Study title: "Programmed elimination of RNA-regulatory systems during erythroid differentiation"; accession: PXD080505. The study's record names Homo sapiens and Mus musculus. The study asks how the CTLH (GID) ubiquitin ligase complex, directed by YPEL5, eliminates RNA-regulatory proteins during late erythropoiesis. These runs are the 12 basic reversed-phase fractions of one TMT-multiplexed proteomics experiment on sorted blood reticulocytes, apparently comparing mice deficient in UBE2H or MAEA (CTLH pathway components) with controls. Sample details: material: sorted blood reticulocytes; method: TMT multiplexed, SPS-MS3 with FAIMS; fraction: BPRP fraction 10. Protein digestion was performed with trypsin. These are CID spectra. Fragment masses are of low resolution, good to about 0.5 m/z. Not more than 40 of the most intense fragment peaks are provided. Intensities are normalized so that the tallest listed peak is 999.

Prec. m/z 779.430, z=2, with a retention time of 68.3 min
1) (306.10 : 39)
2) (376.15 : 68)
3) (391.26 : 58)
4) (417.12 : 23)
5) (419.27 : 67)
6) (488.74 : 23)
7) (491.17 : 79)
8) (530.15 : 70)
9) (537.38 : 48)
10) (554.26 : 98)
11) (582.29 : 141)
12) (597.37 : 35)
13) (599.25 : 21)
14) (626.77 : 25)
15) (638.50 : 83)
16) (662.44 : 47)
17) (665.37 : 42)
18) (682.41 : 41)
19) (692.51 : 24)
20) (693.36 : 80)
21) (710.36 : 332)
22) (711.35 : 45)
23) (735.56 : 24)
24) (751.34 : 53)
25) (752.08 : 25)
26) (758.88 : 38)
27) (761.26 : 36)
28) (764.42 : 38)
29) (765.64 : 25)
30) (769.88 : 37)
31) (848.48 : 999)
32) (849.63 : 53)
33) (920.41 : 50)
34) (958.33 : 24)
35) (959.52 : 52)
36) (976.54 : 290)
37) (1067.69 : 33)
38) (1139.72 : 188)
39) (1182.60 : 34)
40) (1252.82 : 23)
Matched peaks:
  376.15 y1 +K(tmt)
  491.17 y2 +D
  638.50 y3 +F
  751.34 y4 +L
  848.48 y5 +P
  976.54 y6 +Q
  488.74 y6^2
  1139.72 y7 +Y
  1252.82 y8 +L
  662.44 y9^2 +A
  306.10 b3 +YAA
  419.27 b4 +L
  582.29 b5 +Y
  710.36 b6 +Q
  920.41 b8 +PL
  1067.69 b9 +F
  1182.60 b10 +D
  959.52 y6-NH3
  692.51 b6-H2O
  693.36 b6-NH3
  391.26 a4
  554.26 a5
  682.41 a6
  711.35 b6 13C
  849.63 y5 13C
Peptide: YAALYQPLFDK(tmt) - very strong
Matched intensity: 85%; Bonds covered: 9 of 10